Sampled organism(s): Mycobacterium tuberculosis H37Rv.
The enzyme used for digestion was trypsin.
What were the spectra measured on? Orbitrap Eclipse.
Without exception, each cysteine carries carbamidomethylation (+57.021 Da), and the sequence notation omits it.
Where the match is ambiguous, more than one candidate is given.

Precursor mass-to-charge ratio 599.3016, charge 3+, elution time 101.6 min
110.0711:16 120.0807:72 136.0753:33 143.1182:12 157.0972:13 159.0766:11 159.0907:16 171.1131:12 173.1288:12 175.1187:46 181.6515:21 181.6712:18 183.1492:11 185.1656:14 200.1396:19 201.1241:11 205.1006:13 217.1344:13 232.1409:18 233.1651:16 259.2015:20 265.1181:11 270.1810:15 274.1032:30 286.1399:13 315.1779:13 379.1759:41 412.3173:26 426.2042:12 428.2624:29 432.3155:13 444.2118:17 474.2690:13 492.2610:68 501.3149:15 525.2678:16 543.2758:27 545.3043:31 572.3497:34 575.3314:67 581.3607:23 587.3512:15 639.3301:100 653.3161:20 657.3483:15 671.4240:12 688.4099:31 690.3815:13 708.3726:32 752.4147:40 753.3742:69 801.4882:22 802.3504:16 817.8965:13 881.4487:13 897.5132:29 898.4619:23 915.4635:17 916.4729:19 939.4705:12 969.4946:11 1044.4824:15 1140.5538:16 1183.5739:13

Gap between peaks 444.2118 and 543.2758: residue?
The difference is 99.0640, which corresponds to valine (V), residue mass 99.0684.

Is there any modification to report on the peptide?
Yes. Modification list: oxidation on M15.

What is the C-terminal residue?
R, arginine.

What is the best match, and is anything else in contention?
* TGDLGVISDGELFIM[Oxidation]GR (prob. 99%)

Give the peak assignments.
* 120.0807 = F immonium
* 143.1182 = internal LG-CO
* 157.0972 = internal GV
* 159.0766 = b2
* 171.1131 = internal LG
* 173.1288 = internal IS-CO
* 175.1187 = y1
* 201.1241 = internal IS
* 232.1409 = y2
* 270.1810 = internal LGV
* 274.1032 = b3
* 286.1399 = internal GDL
* 315.1779 = y3-CH4SO
* 379.1759 = y3
* 426.2042 = b5-H2O
* 428.2624 = y4-CH4SO
* 444.2118 = b5
* 492.2610 = y4
* 525.2678 = b6-H2O
* 543.2758 = b6
* 575.3314 = y5-CH4SO
* 639.3301 = y5
* 688.4099 = y6-CH4SO
* 752.4147 = y6
* 881.4487 = y7
* 1044.4824 = b11
Probably co-isolated: WQPFEGGPPEVAAALAR (3+), giving y5 501.3149, y6 572.3497, y7 671.4240, b7 802.3504, y9 897.5132